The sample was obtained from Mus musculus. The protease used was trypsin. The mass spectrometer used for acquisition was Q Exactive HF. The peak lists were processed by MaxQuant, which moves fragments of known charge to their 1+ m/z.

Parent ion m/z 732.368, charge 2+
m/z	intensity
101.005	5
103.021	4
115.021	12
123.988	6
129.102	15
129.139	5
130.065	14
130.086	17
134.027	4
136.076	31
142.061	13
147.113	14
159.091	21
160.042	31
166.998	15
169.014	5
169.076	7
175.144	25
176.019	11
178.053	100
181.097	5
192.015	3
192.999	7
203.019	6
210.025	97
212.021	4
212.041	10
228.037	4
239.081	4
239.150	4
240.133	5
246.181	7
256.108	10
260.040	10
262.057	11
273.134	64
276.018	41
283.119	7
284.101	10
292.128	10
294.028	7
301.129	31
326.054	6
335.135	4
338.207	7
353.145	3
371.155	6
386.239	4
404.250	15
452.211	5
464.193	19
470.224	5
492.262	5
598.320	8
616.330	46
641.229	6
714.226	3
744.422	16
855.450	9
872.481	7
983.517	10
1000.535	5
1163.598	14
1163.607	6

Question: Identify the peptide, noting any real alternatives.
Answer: NWYQQKPDGTVK
Chance of being right: 99%

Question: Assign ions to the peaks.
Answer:
| m/z | ion |
|---|---|
| 147.113 | y1 |
| 246.181 | y2 |
| 404.250 | y4 |
| 616.330 | y6 |
| 744.422 | y7 |
| 872.481 | y8 |
| 1000.535 | y9 |
| 1163.607 | y10 |
| 301.129 | b2 |
| 464.193 | b3 |
| 129.102 | y1-H2O |
| 130.086 | y1-NH3 |
| 386.239 | y4-H2O |
| 598.320 | y6-H2O |
| 855.450 | y8-NH3 |
| 983.517 | y9-NH3 |
| 492.262 | y9-NH3²⁺ |
| 283.119 | b2-H2O |
| 284.101 | b2-NH3 |
| 273.134 | a2 |
| 371.155 | int(PDGT) |
| 470.224 | int(PDGTV) |
| 136.076 | Imm-Y |
| 159.091 | Imm-W |

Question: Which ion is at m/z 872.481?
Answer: mz=872.481; ion=y8; description=the last 8 residues (QKPDGTVK), charge 1+